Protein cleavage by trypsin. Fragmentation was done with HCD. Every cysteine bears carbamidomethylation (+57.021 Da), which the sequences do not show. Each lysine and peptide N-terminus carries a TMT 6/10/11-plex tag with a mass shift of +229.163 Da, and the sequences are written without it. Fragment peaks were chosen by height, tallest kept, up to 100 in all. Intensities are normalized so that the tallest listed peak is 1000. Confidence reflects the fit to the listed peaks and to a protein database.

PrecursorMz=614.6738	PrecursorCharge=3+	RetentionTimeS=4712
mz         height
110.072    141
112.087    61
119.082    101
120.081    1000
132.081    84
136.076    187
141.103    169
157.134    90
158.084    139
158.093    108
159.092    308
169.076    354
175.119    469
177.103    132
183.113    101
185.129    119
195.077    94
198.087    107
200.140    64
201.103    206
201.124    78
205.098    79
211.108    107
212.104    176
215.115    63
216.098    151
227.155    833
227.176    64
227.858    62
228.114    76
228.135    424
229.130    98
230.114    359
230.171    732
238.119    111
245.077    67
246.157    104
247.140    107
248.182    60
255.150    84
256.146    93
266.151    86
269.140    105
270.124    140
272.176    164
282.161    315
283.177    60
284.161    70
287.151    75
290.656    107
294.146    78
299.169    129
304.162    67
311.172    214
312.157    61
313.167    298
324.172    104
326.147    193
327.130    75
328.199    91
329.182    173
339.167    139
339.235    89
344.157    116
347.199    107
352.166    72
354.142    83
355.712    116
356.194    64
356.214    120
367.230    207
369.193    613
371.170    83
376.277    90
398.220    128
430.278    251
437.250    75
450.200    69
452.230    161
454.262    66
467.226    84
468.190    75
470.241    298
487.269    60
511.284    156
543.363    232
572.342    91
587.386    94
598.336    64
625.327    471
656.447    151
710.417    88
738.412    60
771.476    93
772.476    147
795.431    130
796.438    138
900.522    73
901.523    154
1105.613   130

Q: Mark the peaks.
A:
175.119 y1
246.157 y2
430.278 y4
543.363 y5
656.447 y6
771.476 y7
900.522 y8
367.230 b1
454.262 b2
511.284 b3
256.146 b3^2
625.327 b4
313.167 b4^2
738.412 b5
795.431 b6
398.220 b6^2
158.093 y1-NH3
229.130 y2-NH3
247.140 b3-H2O^2
304.162 b4-H2O^2
339.235 a1
710.417 a5
110.072 Imm-H
112.087 Imm-R-NH3
120.081 Imm-F
230.171 intact tag

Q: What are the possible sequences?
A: HSGNIGFEDILAIAR - confident

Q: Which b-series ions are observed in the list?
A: b1, b2, b3, b4, b5 and b6.

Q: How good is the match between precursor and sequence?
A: We calculate m/z 614.6739, so the error is -0.1 ppm.

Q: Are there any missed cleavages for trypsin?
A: None.

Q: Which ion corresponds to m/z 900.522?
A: You are looking at y8 at m/z 900.522, which corresponds to the last 8 residues (EDILAIAR), charge 1+.